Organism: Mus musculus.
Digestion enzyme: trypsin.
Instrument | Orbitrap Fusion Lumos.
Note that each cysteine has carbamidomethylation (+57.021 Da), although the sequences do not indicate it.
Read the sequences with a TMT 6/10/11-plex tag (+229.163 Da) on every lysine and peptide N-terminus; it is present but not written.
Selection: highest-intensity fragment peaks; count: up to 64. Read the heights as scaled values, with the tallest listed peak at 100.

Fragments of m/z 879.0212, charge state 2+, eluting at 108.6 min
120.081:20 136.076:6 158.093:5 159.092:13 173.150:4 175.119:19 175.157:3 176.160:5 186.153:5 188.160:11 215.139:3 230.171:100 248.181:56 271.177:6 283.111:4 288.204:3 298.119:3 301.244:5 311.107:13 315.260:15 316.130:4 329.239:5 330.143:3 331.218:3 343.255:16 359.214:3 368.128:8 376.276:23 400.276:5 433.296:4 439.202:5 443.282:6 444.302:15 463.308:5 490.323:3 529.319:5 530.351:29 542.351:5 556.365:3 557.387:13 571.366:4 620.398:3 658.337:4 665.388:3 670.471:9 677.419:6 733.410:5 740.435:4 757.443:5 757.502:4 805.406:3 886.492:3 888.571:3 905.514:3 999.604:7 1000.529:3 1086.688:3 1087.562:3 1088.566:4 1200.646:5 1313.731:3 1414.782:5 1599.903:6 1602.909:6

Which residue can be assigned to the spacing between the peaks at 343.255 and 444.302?
A residue mass of 101.048, that of threonine (T), matches the observed gap of 101.047.

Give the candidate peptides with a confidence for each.
LTLLSNQWQGVIR
Confidence: confident

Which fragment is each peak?
y1 175.12, y2 288.20, y7 886.49, y8 1000.53, y9 1087.56, y10 1200.65, y12 1414.78, b1 343.26, b2 444.30, b3 557.39, b4 670.47, b5 757.50, b7 999.60, b9 1313.73, y1-NH3 158.09, y2-NH3 271.18, a1 315.26, internal SNQ 330.14, immonium W 159.09, intact tag 230.17, y9 iso1 1088.57

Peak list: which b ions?
b1, b2, b3, b4, b5, b7 and b9.

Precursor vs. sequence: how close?
Theoretical m/z = 879.0172, thus error = +4.6 ppm.

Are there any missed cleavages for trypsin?
Zero missed sites.

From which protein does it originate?
Nesprin-1 (Syne1, Q6ZWR6), residues 7540 to 7552.